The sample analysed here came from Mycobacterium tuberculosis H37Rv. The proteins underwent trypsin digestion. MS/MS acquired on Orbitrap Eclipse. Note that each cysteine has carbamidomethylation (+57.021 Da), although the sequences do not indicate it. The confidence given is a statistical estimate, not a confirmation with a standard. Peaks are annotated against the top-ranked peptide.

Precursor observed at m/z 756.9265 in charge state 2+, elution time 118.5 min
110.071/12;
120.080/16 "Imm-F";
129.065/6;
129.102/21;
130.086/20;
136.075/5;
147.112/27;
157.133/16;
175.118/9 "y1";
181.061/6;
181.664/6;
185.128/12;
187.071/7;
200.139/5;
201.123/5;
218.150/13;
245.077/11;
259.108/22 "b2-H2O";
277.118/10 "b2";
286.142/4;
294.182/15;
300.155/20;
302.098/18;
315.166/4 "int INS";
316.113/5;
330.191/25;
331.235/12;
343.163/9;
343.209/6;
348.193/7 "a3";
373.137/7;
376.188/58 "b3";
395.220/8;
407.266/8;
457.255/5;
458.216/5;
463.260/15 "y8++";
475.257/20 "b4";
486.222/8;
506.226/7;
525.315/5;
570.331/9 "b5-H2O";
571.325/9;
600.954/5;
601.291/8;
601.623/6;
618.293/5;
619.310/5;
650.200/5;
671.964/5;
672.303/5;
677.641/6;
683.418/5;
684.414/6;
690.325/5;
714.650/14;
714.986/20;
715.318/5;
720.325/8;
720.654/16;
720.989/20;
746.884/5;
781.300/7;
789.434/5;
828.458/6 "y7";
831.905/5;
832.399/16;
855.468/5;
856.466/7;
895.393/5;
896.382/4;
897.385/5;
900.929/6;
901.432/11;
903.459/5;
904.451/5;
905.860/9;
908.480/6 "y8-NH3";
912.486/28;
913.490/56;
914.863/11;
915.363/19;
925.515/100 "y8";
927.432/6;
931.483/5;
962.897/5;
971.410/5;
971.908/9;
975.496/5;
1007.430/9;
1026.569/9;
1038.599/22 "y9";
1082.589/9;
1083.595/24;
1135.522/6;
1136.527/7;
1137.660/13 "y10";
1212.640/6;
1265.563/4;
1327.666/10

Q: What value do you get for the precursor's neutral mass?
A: With 1.00728 as the proton mass, (m/z − 1.00728) × 2 = 1511.838 Da.

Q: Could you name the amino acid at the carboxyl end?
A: Arginine, i.e. R.

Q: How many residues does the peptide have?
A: 13 residues in total.

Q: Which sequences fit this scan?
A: (+42.01)-SFVVLPPEINSLR
Probability correct: 0.99
Probably co-isolated: LADEGIGGDIYLFK (2+, m/z 755.89): y1 147.112, b2 185.128, y2 294.182, b3 300.155, y3 407.266, b5 486.222, y5 683.418, y7 855.468, y8 912.486, y10 1082.589